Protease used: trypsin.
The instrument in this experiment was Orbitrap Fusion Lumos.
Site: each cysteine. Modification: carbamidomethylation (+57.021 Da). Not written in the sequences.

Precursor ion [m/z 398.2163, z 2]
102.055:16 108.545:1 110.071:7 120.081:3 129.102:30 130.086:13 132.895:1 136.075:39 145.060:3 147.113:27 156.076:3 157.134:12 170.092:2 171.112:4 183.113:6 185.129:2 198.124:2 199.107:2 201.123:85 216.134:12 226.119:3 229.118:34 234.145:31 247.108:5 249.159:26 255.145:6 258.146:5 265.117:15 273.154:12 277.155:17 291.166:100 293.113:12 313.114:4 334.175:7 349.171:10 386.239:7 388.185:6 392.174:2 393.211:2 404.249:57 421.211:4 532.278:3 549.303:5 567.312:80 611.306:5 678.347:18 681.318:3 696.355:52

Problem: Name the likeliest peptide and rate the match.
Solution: VEYLGSK, 99%

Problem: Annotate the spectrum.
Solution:
ion	m/z
immonium E	102.055
y(1)-H2O	129.102
y(1)-NH3	130.086
immonium Y	136.075
internal GS	145.060
y(1)	147.113
internal LG	171.112
a(2)	201.123
y(2)-H2O	216.134
b(2)	229.118
y(2)	234.145
internal YL-CO	249.159
internal LGS	258.146
internal EY-CO	265.117
y(3)-H2O	273.154
internal YL	277.155
y(3)	291.166
internal EY	293.113
internal YLG	334.175
y(4)-H2O	386.239
y(4)	404.249
y(5)-H2O	549.303
y(5)	567.312
y(6)-H2O	678.347
y(6)	696.355

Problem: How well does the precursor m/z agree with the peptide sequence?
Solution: m/z (calc) = 398.2160; error = +0.8 ppm.

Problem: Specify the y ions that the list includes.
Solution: y1, y2, y3, y4, y5 and y6.